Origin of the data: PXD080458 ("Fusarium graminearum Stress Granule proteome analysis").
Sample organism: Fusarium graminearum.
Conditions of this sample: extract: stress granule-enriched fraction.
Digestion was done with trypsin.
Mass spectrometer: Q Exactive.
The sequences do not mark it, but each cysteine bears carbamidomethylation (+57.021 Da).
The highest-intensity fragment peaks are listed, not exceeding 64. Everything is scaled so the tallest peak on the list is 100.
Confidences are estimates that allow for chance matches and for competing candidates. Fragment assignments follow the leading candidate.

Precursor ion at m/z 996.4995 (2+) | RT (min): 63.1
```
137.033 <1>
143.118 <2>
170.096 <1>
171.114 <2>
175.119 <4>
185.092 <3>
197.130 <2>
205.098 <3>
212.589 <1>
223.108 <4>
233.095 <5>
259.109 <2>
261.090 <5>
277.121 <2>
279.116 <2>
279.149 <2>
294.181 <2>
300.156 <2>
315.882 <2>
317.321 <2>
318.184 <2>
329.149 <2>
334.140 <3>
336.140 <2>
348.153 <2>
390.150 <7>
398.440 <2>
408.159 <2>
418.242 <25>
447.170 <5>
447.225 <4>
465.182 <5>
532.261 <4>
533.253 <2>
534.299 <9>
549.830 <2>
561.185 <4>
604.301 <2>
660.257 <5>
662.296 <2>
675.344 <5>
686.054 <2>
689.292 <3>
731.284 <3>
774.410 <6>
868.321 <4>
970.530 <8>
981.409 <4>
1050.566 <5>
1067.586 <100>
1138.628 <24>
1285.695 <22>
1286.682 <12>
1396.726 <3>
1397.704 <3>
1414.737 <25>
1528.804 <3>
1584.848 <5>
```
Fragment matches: int(GI-CO) = 143.12, int(GI) = 171.11, y1 = 175.12, int(PV) = 197.13, int(FG) = 205.10, a2 = 233.10, int(EF-H2O) = 259.11, b2 = 261.09, int(EF) = 277.12, int(MF) = 279.12, int(PPV) = 294.18, int(GIE) = 300.16, int(FGI) = 318.18, int(MFG) = 336.14, int(EFA) = 348.15, b3-H2O = 390.15, b3 = 408.16, y4 = 418.24, b4-H2O = 447.17, int(FGIE) = 447.23, b4 = 465.18, y11^2 = 534.30, y6 = 604.30, y7 = 675.34, b6-H2O = 689.29, y8 = 774.41, y10 = 970.53, y11-NH3 = 1050.57, y11 = 1067.59, y12 = 1138.63, y13 = 1285.70, y14-H2O = 1396.73, y14-NH3 = 1397.70, y14 = 1414.74, y16 = 1584.85
Best candidate: EMFGIEFAPPVVAADGSVR [99%]
Modified residues: none
Calculated monoisotopic mass: 1990.9822 Da
Error: +1.1 ppm
Taxon: Gibberella zeae
Precursor neutral mass: 1990.984 Da